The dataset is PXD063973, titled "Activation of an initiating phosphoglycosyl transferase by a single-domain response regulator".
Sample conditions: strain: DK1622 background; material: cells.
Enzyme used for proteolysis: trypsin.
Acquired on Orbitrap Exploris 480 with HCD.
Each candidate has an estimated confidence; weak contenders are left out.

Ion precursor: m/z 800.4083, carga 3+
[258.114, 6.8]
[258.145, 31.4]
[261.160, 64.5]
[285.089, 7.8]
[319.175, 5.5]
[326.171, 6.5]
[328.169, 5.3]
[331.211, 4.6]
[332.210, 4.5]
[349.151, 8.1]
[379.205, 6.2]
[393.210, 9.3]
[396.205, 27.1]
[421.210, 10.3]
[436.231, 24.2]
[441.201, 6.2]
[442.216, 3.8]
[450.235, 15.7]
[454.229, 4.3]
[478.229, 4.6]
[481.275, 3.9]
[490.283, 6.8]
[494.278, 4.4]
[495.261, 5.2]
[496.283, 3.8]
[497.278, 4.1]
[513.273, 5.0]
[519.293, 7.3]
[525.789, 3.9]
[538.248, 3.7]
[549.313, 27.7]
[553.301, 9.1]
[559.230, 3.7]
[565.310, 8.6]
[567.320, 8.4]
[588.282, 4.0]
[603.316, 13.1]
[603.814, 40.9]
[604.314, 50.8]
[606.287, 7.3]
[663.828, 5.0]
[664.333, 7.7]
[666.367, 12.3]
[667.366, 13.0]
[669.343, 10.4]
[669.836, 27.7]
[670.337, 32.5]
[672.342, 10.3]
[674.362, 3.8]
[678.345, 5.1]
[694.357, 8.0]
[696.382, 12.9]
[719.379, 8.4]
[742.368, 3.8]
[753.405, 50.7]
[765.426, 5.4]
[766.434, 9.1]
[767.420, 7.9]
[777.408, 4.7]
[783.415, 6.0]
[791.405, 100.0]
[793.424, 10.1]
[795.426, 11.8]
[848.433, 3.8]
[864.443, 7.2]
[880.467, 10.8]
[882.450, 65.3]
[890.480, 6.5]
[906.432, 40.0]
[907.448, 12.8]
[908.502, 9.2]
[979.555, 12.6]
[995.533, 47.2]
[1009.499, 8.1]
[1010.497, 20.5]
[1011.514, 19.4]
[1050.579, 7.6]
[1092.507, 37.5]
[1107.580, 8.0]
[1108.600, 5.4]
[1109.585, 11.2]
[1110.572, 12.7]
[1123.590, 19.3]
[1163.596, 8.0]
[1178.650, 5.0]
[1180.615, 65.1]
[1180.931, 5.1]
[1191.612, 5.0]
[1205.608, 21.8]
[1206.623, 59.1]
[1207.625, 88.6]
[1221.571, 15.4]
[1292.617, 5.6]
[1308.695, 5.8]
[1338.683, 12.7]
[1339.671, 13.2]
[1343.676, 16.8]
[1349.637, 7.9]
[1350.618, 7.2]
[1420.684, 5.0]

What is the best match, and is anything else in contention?
#1 ELGPAVEVLAAGAEWDPEAYGVR: 0.90

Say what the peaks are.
[(331.211, "y3"), (396.205, "y7++"), (450.235, "b5-H2O"), (494.278, "y4"), (538.248, "y9-NH3++"), (549.313, "b6-H2O"), (565.310, "y5"), (567.320, "b6"), (678.345, "b7-H2O"), (694.357, "y6"), (777.408, "b8-H2O"), (791.405, "y7"), (795.426, "b8"), (906.432, "y8"), (908.502, "b9"), (979.555, "b10"), (1050.579, "b11"), (1092.507, "y9"), (1178.650, "b13"), (1221.571, "y10"), (1349.637, "y12")]

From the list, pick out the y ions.
y3, y4, y5, y6, y7, y8, y9, y10 and y12.

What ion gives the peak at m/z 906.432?
At m/z 906.432 the ion is y8, which denotes the last 8 residues (DPEAYGVR), charge 1+.

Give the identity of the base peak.
The annotation at m/z 791.405 is y7, which stands for the last 7 residues (PEAYGVR), charge 1+.